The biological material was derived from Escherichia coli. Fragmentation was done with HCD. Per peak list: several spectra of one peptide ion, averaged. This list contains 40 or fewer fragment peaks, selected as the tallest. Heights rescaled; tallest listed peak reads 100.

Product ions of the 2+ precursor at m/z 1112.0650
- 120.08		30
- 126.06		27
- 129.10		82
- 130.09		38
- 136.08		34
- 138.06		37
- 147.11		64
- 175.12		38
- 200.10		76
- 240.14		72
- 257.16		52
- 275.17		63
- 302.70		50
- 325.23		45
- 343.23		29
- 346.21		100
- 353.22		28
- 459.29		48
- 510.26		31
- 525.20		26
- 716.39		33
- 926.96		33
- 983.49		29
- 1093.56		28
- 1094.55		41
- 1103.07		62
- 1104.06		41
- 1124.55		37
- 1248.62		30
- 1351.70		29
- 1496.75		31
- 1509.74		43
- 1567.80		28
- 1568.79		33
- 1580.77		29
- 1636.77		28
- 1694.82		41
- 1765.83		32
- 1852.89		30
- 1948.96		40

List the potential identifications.
VGTISANAGTNLGSLEEQLAQK with a sodium ion in place of a proton (+21.982 Da); the site is not settled
Conf.: 99%

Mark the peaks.
346.21 → y3
129.10 → a2
200.10 → int AQ
240.14 → b3-H2O
147.11 → y1
275.17 → y2
1103.07 → p-H2O 2+
257.16 → y2-H2O
459.29 → y4
1509.74 → y14
1694.82 → y16
1948.96 → b20
130.09 → y1-NH3
1124.55 → y10
716.39 → y6
926.96 → y18 2+
1765.83 → y17
1852.89 → y18
1351.70 → y12
1580.77 → y15
983.49 → y19 2+
1636.77 → b17
353.22 → b4-H2O